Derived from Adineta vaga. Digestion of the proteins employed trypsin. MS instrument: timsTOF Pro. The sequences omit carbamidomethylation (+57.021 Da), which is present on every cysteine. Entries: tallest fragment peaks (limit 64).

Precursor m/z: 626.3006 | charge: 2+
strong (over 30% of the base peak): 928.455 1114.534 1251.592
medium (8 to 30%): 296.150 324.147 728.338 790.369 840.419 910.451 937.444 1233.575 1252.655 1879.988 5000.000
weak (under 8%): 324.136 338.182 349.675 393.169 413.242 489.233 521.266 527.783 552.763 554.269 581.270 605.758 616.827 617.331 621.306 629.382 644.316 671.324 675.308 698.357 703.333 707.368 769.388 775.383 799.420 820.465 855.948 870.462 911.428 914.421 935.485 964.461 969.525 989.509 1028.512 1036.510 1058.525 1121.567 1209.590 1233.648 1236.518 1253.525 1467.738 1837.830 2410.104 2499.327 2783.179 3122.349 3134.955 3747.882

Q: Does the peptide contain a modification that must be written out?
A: None to report.

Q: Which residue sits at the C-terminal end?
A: Arginine, i.e. R.

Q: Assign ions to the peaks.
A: prec = 1251.592 | y7 = 928.455 | y8 = 1114.534 | b2 = 324.147 | y5 = 728.338 | a2 = 296.150 | y7-H2O = 910.451 | y2 = 338.182 | b7 = 914.421 | y4 = 581.270 | b5 = 671.324 | y7-NH3 = 911.428 | b3-H2O = 393.169

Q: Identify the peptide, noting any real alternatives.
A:
1. HWSIFNEYR | confident, 99%

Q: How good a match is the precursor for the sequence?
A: The computed m/z is 626.2989; the error is therefore +2.7 ppm.

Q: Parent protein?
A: HEAT repeat-containing protein 1 (XAT740_LOCUS26692, A0A815AGZ2, Adineta ricciae), residues 956 to 964 (other genes whose proteins hold it: 2).

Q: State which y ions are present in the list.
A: y2, y4, y5, y7 and y8.